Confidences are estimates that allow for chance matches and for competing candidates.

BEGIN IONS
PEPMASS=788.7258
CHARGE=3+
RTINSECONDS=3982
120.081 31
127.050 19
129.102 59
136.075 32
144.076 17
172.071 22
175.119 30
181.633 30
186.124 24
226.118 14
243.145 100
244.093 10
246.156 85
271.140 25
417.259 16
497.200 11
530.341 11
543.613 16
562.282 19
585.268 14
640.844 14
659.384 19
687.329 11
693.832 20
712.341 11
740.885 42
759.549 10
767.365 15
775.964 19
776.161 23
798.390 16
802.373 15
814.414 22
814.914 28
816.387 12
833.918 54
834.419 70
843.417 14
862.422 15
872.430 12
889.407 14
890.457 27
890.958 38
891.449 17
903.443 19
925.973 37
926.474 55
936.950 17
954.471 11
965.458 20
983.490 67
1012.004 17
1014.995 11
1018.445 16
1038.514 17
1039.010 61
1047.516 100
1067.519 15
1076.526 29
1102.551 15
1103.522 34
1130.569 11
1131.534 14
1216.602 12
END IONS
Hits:
- (cam)-NVQDAIADAEQRGEHALKDAR, probability 70%
- anything else, probability 30%
Measured neutral mass: 2363.156 Da
Fragment annotation: 144.076 (a1+), 172.071 (b1+), 175.119 (y1+), 243.145 (a2+), 244.093 (int QD), 246.156 (y2+), 271.140 (b2+), 497.200 (b4-NH3+), 585.268 (b5+), 640.844 (y11++), 740.885 (y13++), 798.390 (y14++), 833.918 (y15++), 834.419 (y15++ 13C), 890.457 (y16++), 890.958 (y16++ 13C), 925.973 (y17++), 926.474 (y17++ 13C), 983.490 (y18++), 1038.514 (y19-H2O++), 1039.010 (y19-NH3++), 1047.516 (y19++)

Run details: The sample analysed here came from Mus musculus. Protease for the digest: trypsin. Measured on Orbitrap Eclipse (HCD).